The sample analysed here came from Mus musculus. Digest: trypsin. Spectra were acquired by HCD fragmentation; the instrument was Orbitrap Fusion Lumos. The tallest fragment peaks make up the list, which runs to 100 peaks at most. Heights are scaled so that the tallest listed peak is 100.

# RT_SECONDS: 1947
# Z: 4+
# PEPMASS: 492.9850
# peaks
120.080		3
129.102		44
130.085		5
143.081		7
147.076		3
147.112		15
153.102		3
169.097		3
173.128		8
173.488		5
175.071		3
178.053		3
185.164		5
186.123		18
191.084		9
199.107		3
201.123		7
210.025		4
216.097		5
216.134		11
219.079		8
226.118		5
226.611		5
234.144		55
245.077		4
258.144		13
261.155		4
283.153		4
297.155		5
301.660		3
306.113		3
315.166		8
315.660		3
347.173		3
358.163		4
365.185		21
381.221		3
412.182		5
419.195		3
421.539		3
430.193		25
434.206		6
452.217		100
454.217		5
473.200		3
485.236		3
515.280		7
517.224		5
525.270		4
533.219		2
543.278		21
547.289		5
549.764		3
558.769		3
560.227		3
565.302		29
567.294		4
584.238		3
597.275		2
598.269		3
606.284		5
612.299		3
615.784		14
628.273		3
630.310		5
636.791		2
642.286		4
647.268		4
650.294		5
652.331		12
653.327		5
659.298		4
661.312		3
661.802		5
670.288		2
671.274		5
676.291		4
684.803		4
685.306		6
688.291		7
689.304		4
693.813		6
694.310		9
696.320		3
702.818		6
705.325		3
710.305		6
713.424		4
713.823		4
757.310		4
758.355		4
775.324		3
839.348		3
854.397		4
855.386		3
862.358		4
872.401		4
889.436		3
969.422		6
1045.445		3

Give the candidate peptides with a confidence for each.
GKEDISQNKDDSSLSMSK
P(correct): 99%

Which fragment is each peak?
m/z 129.102: y1-H2O+
m/z 130.085: y1-NH3+
m/z 147.076: internal SS-CO
m/z 147.112: y1+
m/z 169.097: b2-NH3+
m/z 173.128: internal IS-CO
m/z 175.071: internal SS
m/z 186.123: b2+
m/z 191.084: internal SM-CO
m/z 201.123: internal IS
m/z 216.097: internal SQ
m/z 216.134: y2-H2O+
m/z 219.079: internal SM
m/z 226.611: y4++
m/z 234.144: y2+
m/z 245.077: internal ED
m/z 258.144: internal KE
m/z 283.153: y5++
m/z 297.155: b3-H2O+
m/z 306.113: internal SMS
m/z 315.166: b3+
m/z 315.660: b6++
m/z 347.173: y3-H2O+
m/z 358.163: internal EDI
m/z 365.185: y3+
m/z 412.182: b4-H2O+
m/z 419.195: y8-NH3++
m/z 430.193: b4+
m/z 434.206: y4-H2O+
m/z 452.217: y4+
m/z 473.200: internal NKDD
m/z 515.280: a5+
m/z 525.270: b5-H2O+
m/z 543.278: b5+
m/z 547.289: y5-H2O+
m/z 549.764: b10-NH3++
m/z 565.302: y5+
m/z 597.275: y11-H2O++
m/z 606.284: y11++
m/z 612.299: b6-H2O+
m/z 615.784: b11++
m/z 630.310: b6+
m/z 650.294: b12-H2O++
m/z 652.331: y6+
m/z 659.298: b12++
m/z 661.312: y12-H2O++
m/z 661.802: y12-NH3++
m/z 693.813: b13-H2O++
m/z 694.310: b13-NH3++
m/z 702.818: b13++
m/z 705.325: y13-NH3++
m/z 713.823: y13++
m/z 758.355: b7+
m/z 854.397: y8+
m/z 855.386: b8-NH3+
m/z 872.401: b8+
m/z 969.422: y9+